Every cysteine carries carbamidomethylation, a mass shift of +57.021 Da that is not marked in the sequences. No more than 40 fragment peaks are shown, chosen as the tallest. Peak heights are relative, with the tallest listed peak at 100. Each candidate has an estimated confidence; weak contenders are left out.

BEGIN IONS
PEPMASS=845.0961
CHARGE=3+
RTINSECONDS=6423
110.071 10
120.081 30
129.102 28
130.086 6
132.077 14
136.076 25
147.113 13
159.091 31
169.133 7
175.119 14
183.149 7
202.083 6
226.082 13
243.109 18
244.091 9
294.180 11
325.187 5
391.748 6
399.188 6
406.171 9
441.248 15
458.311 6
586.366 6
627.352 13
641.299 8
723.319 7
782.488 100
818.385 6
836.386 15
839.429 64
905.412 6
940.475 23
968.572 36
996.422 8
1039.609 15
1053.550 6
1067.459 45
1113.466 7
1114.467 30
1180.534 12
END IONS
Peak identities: {"H immonium": 110.071, "W immonium": 159.091, "y1": 175.119, "internal ADG": 244.091, "internal PVQ": 325.187, "y7^2+": 391.748, "y4": 458.311, "y5": 586.366, "b6": 723.319, "y7": 782.488, "b7-H2O": 818.385, "b7": 836.386, "parent-NH3^3+": 839.429, "y8": 968.572, "b8": 996.422, "y9": 1039.609, "b9": 1067.459, "b10": 1180.534}
Candidate: (-17.03)-QIEMHTICALADGAAWPVQGLIR
Confidence: 0.99
Could also be: n/a
Modified residues: cyclisation to pyroglutamate on the N-terminus
Calculated monoisotopic mass: 2532.2617 Da
Intensity explained: 57%
Protein: NADH dehydrogenase [ubiquinone] flavoprotein 1, mitochondrial (LOC408367, A0A7M7R2Q7)
Organism: Apis mellifera

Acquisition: The biological material was derived from Apis mellifera. The protease here was trypsin. Measurements were performed with Q Exactive as the instrument.